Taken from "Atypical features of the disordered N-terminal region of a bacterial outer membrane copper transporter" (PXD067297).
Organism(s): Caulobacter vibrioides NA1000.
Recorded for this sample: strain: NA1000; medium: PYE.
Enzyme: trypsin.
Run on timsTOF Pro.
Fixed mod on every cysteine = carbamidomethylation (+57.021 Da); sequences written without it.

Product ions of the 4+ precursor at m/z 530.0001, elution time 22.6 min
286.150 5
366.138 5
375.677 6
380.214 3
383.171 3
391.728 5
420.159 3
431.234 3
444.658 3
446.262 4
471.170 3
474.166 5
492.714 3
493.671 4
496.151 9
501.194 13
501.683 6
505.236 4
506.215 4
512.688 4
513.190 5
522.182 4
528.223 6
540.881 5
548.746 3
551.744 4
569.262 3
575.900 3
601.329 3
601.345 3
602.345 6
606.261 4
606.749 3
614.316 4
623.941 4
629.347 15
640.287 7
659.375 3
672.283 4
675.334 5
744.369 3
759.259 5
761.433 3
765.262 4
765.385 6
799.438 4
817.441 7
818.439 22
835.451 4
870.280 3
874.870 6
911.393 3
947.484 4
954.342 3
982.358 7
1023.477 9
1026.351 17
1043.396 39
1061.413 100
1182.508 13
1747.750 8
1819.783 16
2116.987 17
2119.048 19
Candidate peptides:
1. VVVAGGQESMSQAPHAQNLR, carrying a calcium ion in place of two protons (+37.947 Da) at an undetermined site (toss-up)
Peak assignments: 601.345 -> y5; 835.451 -> y7; 874.870 -> y16(2+); 1819.783 -> y17; 640.287 -> y18(3+); 505.236 -> y19(4+); 2116.987 -> prec